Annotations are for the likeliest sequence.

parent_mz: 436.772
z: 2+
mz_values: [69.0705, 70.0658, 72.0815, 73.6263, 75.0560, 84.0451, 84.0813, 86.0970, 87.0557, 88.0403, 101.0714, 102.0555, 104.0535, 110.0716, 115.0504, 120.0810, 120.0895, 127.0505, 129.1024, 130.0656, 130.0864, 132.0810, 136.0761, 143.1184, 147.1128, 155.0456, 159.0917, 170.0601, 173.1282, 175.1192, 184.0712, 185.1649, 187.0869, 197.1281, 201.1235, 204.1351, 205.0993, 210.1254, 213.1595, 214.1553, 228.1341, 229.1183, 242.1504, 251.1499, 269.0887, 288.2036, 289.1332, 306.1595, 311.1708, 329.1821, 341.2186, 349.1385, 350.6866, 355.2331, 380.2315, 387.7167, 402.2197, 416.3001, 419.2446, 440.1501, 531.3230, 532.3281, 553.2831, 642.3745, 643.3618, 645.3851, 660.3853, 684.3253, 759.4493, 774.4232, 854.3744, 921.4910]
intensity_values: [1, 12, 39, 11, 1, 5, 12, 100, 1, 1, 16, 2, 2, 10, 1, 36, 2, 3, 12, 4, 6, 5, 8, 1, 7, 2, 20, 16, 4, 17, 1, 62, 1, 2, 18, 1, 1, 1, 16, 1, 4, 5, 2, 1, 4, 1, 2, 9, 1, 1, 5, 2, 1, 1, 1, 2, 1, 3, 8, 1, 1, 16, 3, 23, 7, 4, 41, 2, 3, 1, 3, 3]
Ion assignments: [(72.08, "imm. V"), (84.05, "imm. Q-NH3"), (86.10, "imm. L/I"), (101.07, "imm. Q"), (104.05, "imm. M"), (175.12, "y1"), (185.16, "a2"), (213.16, "b2"), (214.16, "int. QL-CO"), (228.13, "int. VQ"), (242.15, "int. QL"), (289.13, "y2-NH3"), (306.16, "y2"), (341.22, "b3"), (355.23, "int. QLL"), (380.23, "y6++"), (402.22, "y3-NH3"), (419.24, "y3"), (532.33, "y4"), (643.36, "y5-NH3"), (660.39, "y5"), (759.45, "y6")]
Top hit: LVQLLMR
ID confidence: 99%
Bonds covered: 6 of 6; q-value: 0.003

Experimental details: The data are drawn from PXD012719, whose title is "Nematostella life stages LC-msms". The sample under study is from Nematostella vectensis. The proteins underwent trypsin digestion. Which instrument? Q Exactive. Fragments with a clear isotope pattern were recalculated as singly charged ions.